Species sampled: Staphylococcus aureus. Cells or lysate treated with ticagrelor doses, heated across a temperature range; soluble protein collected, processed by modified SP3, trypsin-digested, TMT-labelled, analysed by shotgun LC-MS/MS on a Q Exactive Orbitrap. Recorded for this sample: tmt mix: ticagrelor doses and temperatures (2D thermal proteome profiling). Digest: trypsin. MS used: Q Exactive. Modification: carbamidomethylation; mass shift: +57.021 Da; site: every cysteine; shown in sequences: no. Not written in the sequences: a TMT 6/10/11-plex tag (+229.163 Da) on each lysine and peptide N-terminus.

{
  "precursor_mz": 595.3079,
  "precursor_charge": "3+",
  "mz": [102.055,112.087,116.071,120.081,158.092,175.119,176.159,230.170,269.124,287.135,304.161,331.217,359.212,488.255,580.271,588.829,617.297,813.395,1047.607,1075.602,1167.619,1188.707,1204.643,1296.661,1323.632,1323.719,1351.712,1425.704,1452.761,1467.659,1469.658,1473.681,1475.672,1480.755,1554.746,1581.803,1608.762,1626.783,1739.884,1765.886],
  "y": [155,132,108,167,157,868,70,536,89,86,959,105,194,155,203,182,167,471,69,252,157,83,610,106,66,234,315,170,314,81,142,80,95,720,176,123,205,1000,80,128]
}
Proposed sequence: EEETKEFEER
P(correct): 99%
Mods: only the fixed ones
Elemental formula: C71[13C]8H124N16[15N]2O28
Matched intensity: 68%
From protein: Small ribosomal subunit protein uS5 (rpsE, P66578)
Location: 5-14
Taxon: Staphylococcus aureus
Precursor neutral mass: 1782.902 Da
Fragment annotation: 304.161 y2 | 175.119 y1 | 1480.755 b8 | 1204.643 b6 | 230.170 cleaved tag | 1351.712 b7 | 1452.761 a8 | 1075.602 b5 | 1323.719 a7 | 580.271 y4 | 359.212 b1 | 1425.704 y9 | 120.081 Imm-F | 617.297 b3 | 1167.619 y7 | 158.092 y1-NH3 | 488.255 b2 | 102.055 Imm-E | 112.087 Imm-R-NH3 | 1296.661 y8 | 331.217 a1 | 287.135 y2-NH3 | 1047.607 a5